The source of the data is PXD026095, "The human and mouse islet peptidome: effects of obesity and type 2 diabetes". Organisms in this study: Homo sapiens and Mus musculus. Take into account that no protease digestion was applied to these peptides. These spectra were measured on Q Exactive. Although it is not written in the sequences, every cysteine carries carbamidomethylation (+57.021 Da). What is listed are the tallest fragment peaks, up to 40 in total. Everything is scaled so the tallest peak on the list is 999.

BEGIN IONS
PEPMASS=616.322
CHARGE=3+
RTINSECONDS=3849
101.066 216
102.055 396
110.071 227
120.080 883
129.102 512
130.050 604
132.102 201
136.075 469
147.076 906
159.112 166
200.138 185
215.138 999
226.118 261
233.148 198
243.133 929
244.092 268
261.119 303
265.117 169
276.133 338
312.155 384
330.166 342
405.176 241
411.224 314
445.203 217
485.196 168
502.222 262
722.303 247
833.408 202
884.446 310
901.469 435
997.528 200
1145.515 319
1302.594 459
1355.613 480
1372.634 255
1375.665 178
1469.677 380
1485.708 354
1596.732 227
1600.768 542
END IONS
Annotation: 102.055 imm. E, 120.080 imm. F, 130.050 y1-NH3, 147.076 y1, 215.138 a2, 243.133 b2, 244.092 y2-NH3, 261.119 y2, 276.133 int. FQ, 312.155 b3-H2O, 330.166 b3, 405.176 int. FQE, 411.224 b4-H2O, 445.203 y4, 485.196 y5-NH3, 502.222 y5, 833.408 b7, 884.446 y9-NH3, 901.469 y9, 997.528 y10-NH3
Candidates, best first:
- LESVFQELGKLTGPSNQ (near certain, 99%)
Elemental formula: C81H131N21O28
Monoisotopic mass: 1845.9472 Da
Backbone bonds with an ion: 8 of 16
From protein: Secretogranin-2 (Scg2, Q03517)
Residues: 200-216
Organism: Mus musculus
Stretches of unproven order: L1-E2, V4-E7, G9-T12, P14-S15